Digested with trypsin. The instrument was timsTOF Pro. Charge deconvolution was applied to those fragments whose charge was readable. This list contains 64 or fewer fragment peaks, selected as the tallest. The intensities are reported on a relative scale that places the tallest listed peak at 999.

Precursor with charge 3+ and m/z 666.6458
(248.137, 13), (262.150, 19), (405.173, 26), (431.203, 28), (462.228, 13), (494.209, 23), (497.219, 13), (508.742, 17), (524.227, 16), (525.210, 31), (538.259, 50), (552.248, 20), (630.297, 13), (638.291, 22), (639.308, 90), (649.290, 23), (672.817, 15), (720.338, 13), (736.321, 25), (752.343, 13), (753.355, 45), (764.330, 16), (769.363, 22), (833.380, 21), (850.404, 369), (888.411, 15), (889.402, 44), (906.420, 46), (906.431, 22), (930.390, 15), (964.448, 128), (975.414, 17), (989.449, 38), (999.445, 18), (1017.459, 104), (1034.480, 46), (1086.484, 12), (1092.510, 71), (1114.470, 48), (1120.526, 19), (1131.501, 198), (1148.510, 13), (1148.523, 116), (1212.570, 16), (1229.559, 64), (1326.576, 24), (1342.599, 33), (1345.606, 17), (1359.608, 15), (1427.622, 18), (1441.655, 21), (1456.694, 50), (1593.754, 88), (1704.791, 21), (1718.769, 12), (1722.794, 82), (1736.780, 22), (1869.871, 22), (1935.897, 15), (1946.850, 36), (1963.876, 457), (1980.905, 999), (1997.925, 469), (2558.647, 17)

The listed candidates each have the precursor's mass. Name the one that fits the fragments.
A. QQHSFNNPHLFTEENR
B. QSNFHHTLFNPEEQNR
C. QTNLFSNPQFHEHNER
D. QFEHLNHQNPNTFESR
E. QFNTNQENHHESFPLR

The answer is D. Compare the matched b and y ions: 1 for A, 1 for B, 1 for C, 19 for D and 2 for E.

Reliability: 99%
Explained peaks:
- precursor, 1997.925
- y7, 850.404
- b9-NH3, 1131.501
- y8, 964.448
- b9, 1148.523
- b8-NH3, 1017.459
- y5, 639.308
- y13, 1593.754
- y14, 1722.794
- y9, 1092.510
- y10, 1229.559
- y12, 1456.694
- y4, 538.259
- b8, 1034.480
- b7, 906.420
- y6, 753.355
- b7-NH3, 889.402
- b11-NH3, 1342.599
- b4-NH3, 525.210
- b3, 405.173
- y6-NH3, 736.321
- y11-NH3, 1326.576
- internal-NHQN, 494.209
- b6, 769.363
- b5-NH3, 638.291
- y15, 1869.871
- b14, 1736.780
- y7-NH3, 833.380
- y14-H2O, 1704.791
- a9, 1120.526
- y2, 262.150
- b8-H2O++, 508.742
- b4-H2O, 524.227
- b7-H2O, 888.411
- b11, 1359.608
- b6-NH3, 752.343
- y12-NH3++, 720.338
- a2, 248.137
- b14-H2O, 1718.769